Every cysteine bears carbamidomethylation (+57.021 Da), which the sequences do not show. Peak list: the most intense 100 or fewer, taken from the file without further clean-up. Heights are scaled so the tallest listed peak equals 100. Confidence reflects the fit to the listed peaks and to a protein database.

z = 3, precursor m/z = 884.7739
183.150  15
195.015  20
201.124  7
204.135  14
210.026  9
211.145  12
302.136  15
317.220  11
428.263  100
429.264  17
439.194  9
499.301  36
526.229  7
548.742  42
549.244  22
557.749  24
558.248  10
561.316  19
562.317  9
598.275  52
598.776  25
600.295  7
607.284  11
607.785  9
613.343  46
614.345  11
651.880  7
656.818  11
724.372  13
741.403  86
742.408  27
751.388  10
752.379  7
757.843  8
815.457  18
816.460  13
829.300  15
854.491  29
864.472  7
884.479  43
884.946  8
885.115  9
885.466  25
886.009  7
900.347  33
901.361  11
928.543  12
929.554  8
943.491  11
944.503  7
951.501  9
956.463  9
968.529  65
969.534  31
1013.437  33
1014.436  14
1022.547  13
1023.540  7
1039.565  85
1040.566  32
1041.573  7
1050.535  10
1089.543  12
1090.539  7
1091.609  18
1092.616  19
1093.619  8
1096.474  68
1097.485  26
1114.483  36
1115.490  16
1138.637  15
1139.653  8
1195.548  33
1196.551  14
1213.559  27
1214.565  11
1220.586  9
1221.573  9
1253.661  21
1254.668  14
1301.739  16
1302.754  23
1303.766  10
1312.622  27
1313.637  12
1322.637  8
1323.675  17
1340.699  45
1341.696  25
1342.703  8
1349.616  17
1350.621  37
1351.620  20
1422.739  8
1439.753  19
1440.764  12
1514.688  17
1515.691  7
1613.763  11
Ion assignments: int(TV) at 201.12, b3 at 302.14, y4 at 428.26, y4 isotope at 429.26, b4 at 439.19, y5 at 499.30, b5 at 526.23, b11-H2O²⁺ at 548.74, b11-H2O²⁺ isotope at 549.24, b11²⁺ at 557.75, b11²⁺ isotope at 558.25, y11-NH3²⁺ at 561.32, b12-H2O²⁺ at 598.28, b12-H2O²⁺ isotope at 598.78, b12²⁺ at 607.28, b12²⁺ isotope at 607.79, y6 at 613.34, y6 isotope at 614.35, b13²⁺ at 656.82, y7-NH3 at 724.37, y7 at 741.40, y7 isotope at 742.41, b15²⁺ at 757.84, y8 at 854.49, b9 at 900.35, y9-NH3 at 951.50, b19²⁺ at 956.46, y9 at 968.53, y9 isotope at 969.53, b10 at 1013.44, b10 isotope at 1014.44, y10-NH3 at 1022.55, y10 at 1039.57, y10 isotope at 1040.57, y10 2nd isotope at 1041.57, b11-H2O at 1096.47, b11-H2O isotope at 1097.49, b11 at 1114.48, b11 isotope at 1115.49, y11 at 1138.64, b12-H2O at 1195.55, b12-H2O isotope at 1196.55, b12 at 1213.56, b12 isotope at 1214.57, y12 at 1253.66, y12 isotope at 1254.67, b13 at 1312.62, b13 isotope at 1313.64, y13-NH3 at 1323.68, y13 at 1340.70, y13 isotope at 1341.70, y13 2nd isotope at 1342.70, y14-NH3 at 1422.74, y14 at 1439.75, y14 isotope at 1440.76, b15 at 1514.69, b15 isotope at 1515.69, b16 at 1613.76
Interpretation: DSVHSGMDALTVVSDVANIQNAPGVR
How sure: very strong
Elemental formula: C110H182N34O40S
Monoisotopic mass: 2651.2973 Da
Matched intensity: 72%
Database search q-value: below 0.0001
Residues the ladder does not order: D1-V3, G6-A9, P23-R26

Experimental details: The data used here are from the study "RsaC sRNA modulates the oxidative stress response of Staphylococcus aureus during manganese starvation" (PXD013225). Sample source (organism): Staphylococcus aureus. enzyme=trypsin.